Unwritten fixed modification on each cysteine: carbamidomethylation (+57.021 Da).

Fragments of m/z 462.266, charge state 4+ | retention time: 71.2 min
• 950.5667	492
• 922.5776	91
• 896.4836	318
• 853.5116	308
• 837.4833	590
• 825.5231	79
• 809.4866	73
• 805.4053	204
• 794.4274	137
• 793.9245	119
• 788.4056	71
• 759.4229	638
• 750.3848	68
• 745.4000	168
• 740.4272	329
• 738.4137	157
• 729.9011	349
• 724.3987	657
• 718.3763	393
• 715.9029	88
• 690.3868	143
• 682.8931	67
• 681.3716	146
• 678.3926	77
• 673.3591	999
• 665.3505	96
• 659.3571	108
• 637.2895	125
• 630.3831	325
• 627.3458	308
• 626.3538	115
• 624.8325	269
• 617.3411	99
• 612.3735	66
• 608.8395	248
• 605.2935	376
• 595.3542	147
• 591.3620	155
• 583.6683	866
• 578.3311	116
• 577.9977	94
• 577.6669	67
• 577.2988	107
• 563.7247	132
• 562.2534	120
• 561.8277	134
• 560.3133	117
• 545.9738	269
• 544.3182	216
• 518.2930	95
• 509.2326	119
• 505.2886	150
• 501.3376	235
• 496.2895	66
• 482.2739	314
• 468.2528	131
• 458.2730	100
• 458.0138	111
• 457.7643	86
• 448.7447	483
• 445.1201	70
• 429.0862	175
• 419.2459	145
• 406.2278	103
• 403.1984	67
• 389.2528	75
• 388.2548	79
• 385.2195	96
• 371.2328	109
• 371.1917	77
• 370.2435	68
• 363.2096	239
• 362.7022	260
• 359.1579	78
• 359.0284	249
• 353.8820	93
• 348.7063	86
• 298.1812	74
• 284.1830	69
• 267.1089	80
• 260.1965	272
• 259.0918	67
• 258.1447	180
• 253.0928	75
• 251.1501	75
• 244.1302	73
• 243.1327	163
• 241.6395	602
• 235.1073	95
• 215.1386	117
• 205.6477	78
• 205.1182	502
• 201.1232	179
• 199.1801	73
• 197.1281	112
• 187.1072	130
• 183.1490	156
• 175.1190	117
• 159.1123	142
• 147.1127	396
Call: PIRDIEIIHEELQLK
Confidence: near certain
PTMs: none | Molecular formula: C83H140N22O25 | Calculated monoisotopic mass: 1845.0360 Da | Matched intensity: 62% | Bond coverage: 13 of 14 | Source protein: Obg-like ATPase 1 (OLA1, Q9NTK5) | Organism: Homo sapiens | Observed mass: 1845.035 Da | Order not fixed by the main ion series: R3-D4
Interpreted peaks:
147.11  y1
175.12  b3-H2O^2
183.15  a2
215.14  internal-IE-CO
241.64  b4^2
243.13  internal-IE
251.15  internal-IH
259.09  internal-EE
260.20  y2
267.11  internal-HE
298.18  b5^2
362.70  b6^2
363.21  b9^3
370.24  y3-H2O
371.19  internal-ELQ
371.23  y3-NH3
385.22  internal-IRD
388.25  y3
406.23  b10^3
419.25  b7^2
448.74  y7^2
457.76  prec-H2O^4
458.01  prec-NH3^4
482.27  b4
501.34  y4
505.29  y8^2
509.23  internal-IHEE
544.32  b9^2
545.97  y13^3
561.83  y9^2
578.33  b5-NH3
583.67  y14^3
595.35  b5
608.84  b10^2
612.37  y5-H2O
617.34  y10-H2O^2
626.35  y10^2
630.38  y5
673.36  b11^2
682.89  y11^2
724.40  b6
729.90  b12^2
759.42  y6
793.92  b13^2
794.43  b13^2 M+1
809.49  a7
837.48  b7
896.48  y7
922.58  a8
950.57  b8

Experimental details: Sample organism: Homo sapiens. Experimental condition: strain: NB4; material: cells; medium: RPMI-1640; method: label-free nanoLC-MS/MS, Q Exactive, Top10 HCD. The fragmentation method was HCD.